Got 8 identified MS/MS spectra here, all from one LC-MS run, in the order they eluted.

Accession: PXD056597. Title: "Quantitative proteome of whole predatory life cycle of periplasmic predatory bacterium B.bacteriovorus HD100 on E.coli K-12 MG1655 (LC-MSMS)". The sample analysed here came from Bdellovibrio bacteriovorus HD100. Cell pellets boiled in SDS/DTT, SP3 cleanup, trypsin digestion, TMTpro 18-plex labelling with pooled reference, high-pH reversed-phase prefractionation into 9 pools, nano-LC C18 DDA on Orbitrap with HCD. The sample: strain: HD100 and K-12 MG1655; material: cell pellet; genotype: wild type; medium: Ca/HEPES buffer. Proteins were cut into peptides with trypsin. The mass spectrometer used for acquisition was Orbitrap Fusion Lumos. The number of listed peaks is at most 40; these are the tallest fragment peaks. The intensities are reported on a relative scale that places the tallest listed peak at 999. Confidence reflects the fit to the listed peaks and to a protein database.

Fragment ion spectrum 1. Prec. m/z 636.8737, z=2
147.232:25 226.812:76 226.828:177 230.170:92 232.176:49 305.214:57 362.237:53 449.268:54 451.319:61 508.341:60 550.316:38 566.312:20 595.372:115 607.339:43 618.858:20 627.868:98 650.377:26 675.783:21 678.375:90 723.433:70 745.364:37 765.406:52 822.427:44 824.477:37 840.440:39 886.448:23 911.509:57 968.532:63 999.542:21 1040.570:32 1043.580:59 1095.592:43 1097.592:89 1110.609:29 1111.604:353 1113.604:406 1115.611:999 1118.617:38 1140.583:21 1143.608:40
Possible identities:
1. [TMTpro]-GSTGASGK[TMTpro] (0.99)
Intensity explained: 26%; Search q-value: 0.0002; Organism: Bdellovibrio bacteriovorus; Precursor neutral mass: 1271.733 Da
Explained peaks:
ion	m/z
y1	451.319
y2	508.341
y3	595.372
y5	723.433
y6	824.477
y7	911.509
b1	362.237
b2	449.268
b3	550.316
b4	607.339
b5	678.375
b6	765.406
b7	822.427
a5	650.377
precursor-H2O++	627.868
cleaved tag	305.214

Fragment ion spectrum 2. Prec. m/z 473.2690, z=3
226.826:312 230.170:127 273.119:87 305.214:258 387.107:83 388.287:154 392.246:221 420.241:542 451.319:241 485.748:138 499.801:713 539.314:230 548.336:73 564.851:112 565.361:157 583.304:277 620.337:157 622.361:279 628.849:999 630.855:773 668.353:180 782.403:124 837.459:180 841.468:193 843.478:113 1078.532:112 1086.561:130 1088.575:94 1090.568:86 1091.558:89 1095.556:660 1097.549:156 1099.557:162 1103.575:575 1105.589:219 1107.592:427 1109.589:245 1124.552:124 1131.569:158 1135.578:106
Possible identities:
1. [TMTpro]-SFENANK[TMTpro] (0.90)
Intensity explained: 15%; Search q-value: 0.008; Organism: Bdellovibrio bacteriovorus; Precursor neutral mass: 1416.785 Da
Explained peaks:
ion	m/z
y1	451.319
y2	565.361
b1	392.246
b2	539.314
b3	668.353
b4	782.403
y2-NH3	548.336
cleaved tag	305.214

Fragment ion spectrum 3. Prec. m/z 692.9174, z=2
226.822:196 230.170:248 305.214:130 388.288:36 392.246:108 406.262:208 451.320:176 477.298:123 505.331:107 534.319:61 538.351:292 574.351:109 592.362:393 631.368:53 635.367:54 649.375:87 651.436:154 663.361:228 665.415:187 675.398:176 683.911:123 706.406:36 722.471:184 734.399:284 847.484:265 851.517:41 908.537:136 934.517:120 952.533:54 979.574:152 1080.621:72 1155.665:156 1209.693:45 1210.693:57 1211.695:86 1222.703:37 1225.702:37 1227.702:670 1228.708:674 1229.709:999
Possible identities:
1. [TMTpro]-TAGEALSK[TMTpro] (0.99)
Intensity explained: 38%; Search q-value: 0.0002; Organism: Bdellovibrio bacteriovorus; Precursor neutral mass: 1383.820 Da
Explained peaks:
ion	m/z
y1	451.320
y2	538.351
y3	651.436
y4	722.471
y5	851.517
y6	908.537
y7	979.574
b1	406.262
b2	477.298
b3	534.319
b4	663.361
b5	734.399
b6	847.484
b7	934.517
a4	635.367
a5	706.406
precursor-H2O++	683.911
cleaved tag	305.214

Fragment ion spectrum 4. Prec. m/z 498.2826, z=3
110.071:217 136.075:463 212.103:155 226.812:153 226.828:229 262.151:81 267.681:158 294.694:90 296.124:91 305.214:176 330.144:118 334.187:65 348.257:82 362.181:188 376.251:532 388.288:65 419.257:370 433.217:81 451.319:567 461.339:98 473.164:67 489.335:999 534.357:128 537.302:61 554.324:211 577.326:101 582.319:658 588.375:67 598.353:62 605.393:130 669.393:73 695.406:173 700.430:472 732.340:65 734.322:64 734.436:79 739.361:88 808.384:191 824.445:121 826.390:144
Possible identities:
1. [TMTpro]-NYIEAM[Oxidation]K[TMTpro] (0.99)
Intensity explained: 40%; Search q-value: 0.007; Organism: Bdellovibrio bacteriovorus; Precursor neutral mass: 1491.826 Da
Explained peaks:
ion	m/z
y1	451.319
y2	598.353
y3	669.393
b1	419.257
b2	582.319
b3	695.406
b4	824.445
y2-CH4SO	534.357
y3-CH4SO	605.393
y4-CH4SO	734.436
a2	554.324
imm Y	136.075
cleaved tag	305.214

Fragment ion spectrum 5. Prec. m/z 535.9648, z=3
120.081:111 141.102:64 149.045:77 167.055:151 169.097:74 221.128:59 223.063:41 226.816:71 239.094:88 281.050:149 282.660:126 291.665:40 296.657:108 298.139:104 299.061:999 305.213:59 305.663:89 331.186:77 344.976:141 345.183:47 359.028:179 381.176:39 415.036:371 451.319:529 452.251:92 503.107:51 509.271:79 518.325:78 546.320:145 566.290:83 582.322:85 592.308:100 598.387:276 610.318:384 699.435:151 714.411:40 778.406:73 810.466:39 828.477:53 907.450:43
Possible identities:
1. [TMTpro]-M[Oxidation]GTPAETFK[TMTpro] (0.99)
Intensity explained: 42%; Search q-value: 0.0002; Organism: Bdellovibrio bacteriovorus; Precursor neutral mass: 1604.873 Da
Explained peaks:
ion	m/z
y1	451.319
y2	598.387
y3	699.435
y4	828.477
b1	452.251
b2	509.271
b3	610.318
b5	778.406
b6	907.450
y4-H2O	810.466
b3-CH4SO	546.320
b3-H2O	592.308
b5-CH4SO	714.411
a3	582.322
internal PAE	298.139
imm F	120.081
cleaved tag	305.213

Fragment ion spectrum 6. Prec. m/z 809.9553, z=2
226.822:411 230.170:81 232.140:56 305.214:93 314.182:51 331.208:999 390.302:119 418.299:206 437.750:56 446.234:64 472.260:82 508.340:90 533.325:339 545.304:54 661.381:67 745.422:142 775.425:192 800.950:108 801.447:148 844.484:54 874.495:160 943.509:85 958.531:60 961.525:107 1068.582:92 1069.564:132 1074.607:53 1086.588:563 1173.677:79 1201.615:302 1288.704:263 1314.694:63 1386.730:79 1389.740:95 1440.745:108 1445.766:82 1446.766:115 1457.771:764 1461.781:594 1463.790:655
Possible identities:
1. [TMTpro]-IDQNVSLVDVGR (0.99)
Intensity explained: 58%; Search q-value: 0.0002; Organism: Bdellovibrio bacteriovorus; Precursor neutral mass: 1617.896 Da
Explained peaks:
ion	m/z
y2	232.140
y3	331.208
y4	446.234
y5	545.304
y7	745.422
y8	844.484
y9	958.531
y10	1086.588
y11	1201.615
b1	418.299
b2	533.325
b3	661.381
b4	775.425
b5	874.495
b6	961.525
b7	1074.607
b8	1173.677
b9	1288.704
y3-NH3	314.182
y10-H2O	1068.582
y10-NH3	1069.564
b6-H2O	943.509
a1	390.302
precursor-H2O++	800.950
precursor-NH3++	801.447
cleaved tag	305.214

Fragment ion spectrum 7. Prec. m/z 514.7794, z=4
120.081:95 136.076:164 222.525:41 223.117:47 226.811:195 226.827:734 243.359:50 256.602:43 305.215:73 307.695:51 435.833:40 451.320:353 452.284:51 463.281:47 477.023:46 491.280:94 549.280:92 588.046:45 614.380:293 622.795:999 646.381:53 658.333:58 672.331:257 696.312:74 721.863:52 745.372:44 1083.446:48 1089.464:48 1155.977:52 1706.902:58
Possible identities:
1. [TMTpro]-EDNRYFDVVYK[TMTpro] (0.98)
Intensity explained: 57%; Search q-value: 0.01; Organism: Bdellovibrio bacteriovorus; Precursor neutral mass: 2055.088 Da
Explained peaks:
ion	m/z
y1	451.320
y2	614.380
y2++	307.695
b2	549.280
b7++	622.795
b8++	672.331
b9++	721.863
imm F	120.081
imm Y	136.076
cleaved tag	305.215

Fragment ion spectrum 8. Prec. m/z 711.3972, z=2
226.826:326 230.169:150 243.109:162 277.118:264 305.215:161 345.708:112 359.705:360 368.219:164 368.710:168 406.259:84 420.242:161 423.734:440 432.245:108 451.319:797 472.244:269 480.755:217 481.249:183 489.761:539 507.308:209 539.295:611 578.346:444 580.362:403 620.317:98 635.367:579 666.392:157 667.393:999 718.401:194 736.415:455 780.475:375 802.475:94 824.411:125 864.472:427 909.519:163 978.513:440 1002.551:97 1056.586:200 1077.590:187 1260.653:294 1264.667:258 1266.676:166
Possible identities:
1. [TMTpro]-DAEGFFK[TMTpro] (0.90)
Intensity explained: 13%; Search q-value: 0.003; Organism: Bdellovibrio bacteriovorus; Precursor neutral mass: 1420.780 Da
Explained peaks:
ion	m/z
y1	451.319
y4	802.475
y6	1002.551
b1	420.242
b3	620.317
b5	824.411
cleaved tag	305.215
Probable co-eluting peptide: [TMTpro]-TTAGTQNVFEISEK[TMTpro]/3 at m/z 711.73, with b2 507.308, b3 578.346, y2 580.362, b4 635.367, y3 667.393, b5 736.415, y4 780.475, b6 864.472, y5 909.519, b7 978.513, y6 1056.586